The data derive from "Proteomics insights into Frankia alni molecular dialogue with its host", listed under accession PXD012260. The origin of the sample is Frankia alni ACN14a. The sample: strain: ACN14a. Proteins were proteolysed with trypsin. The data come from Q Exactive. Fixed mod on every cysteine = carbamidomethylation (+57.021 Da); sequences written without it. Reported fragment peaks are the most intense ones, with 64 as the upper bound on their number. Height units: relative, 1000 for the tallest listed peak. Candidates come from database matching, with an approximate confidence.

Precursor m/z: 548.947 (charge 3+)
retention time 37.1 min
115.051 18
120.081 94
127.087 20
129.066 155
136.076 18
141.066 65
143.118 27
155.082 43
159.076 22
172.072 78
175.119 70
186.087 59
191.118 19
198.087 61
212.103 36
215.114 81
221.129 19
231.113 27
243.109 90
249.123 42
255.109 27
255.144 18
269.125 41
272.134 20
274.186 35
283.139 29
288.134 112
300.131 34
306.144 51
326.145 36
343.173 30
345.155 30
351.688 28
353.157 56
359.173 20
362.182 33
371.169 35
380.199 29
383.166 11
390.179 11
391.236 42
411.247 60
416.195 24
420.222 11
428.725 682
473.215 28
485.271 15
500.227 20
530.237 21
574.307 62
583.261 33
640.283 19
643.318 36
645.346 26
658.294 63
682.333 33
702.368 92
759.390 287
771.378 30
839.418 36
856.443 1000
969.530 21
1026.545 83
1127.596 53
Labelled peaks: 175.119 is y1 +R | 274.186 is y2 +V | 411.247 is y3 +H | 574.307 is y4 +Y | 645.346 is y5 +A | 702.368 is y6 +G | 351.688 is y6^2+ | 759.390 is y7 +G | 380.199 is y7^2+ | 856.443 is y8 +P | 428.725 is y8^2+ | 969.530 is y9 +L | 485.271 is y9^2+ | 1026.545 is y10 +G | 1127.596 is y11 +T | 129.066 is b2 +GA | 186.087 is b3 +G | 243.109 is b4 +G | 300.131 is b5 +G | 371.169 is b6 +A | 343.173 is y6-NH3^2+ | 839.418 is y8-NH3 | 353.157 is b6-H2O | 500.227 is b7-H2O | 658.294 is b9-H2O | 771.378 is b10-H2O | 215.114 is a4 | 272.134 is a5 | 115.051 is internal GG | 127.087 is internal PG-CO | 141.066 is internal TG-H2O | 155.082 is internal PG | 159.076 is internal TG | 172.072 is internal GGG | 212.103 is internal PGG | 221.129 is internal FT-CO | 231.113 is internal FT-H2O | 249.123 is internal FT | 283.139 is internal PGGA | 288.134 is internal FTG-H2O | 306.144 is internal FTG | 583.261 is internal PGGAYH | 120.081 is Imm-F | 136.076 is Imm-Y
Peptide: GAGGGAFTGLPGGAYHVR
Reliability: 0.99
PTMs: none
Monoisotopic mass: 1643.8168 Da
Bond coverage: 16 of 17
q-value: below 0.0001
Order not shown by the fragments: G1-A2